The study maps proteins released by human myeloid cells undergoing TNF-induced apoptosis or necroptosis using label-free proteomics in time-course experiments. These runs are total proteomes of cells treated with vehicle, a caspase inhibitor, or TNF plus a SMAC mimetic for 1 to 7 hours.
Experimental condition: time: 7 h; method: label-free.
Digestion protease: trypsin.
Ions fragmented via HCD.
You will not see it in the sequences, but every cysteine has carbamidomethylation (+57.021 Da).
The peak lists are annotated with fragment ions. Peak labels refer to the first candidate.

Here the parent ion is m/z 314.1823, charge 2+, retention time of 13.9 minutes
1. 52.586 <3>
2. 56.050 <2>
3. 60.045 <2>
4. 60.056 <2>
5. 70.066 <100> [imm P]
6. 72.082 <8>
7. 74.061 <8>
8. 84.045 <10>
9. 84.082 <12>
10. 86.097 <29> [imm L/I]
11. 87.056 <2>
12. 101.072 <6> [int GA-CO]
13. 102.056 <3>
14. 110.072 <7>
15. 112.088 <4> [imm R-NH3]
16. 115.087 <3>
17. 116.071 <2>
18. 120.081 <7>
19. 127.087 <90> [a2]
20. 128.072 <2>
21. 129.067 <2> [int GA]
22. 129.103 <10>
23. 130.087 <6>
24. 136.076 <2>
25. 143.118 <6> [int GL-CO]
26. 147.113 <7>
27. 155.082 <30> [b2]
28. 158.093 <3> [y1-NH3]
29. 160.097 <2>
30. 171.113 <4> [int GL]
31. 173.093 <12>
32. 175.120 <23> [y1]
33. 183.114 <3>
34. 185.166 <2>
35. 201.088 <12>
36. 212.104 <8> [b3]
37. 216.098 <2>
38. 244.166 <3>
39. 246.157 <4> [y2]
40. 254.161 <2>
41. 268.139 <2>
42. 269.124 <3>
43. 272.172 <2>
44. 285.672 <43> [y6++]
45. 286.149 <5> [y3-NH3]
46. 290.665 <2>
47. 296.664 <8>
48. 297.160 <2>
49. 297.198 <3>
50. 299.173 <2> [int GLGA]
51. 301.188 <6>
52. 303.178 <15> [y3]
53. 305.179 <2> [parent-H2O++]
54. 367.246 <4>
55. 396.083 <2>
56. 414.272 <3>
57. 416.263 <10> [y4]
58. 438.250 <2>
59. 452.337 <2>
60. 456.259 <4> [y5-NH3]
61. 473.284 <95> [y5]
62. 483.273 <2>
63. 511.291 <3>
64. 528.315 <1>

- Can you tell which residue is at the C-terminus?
  The residue is arginine (R).

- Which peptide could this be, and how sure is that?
  GPGLGAR
Confidence in the match: 0.98

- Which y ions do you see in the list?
  y1, y2, y3, y4, y5 and y6.

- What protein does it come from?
  Atos homolog protein B (ATOSB, Q7L5A3), residues 82 to 88.

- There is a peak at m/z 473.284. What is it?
  The peak at m/z 473.284 is y5: the last 5 residues (GLGAR), charge 1+.

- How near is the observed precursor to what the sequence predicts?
  Calculated m/z 314.1823 implies an error of +0.1 ppm.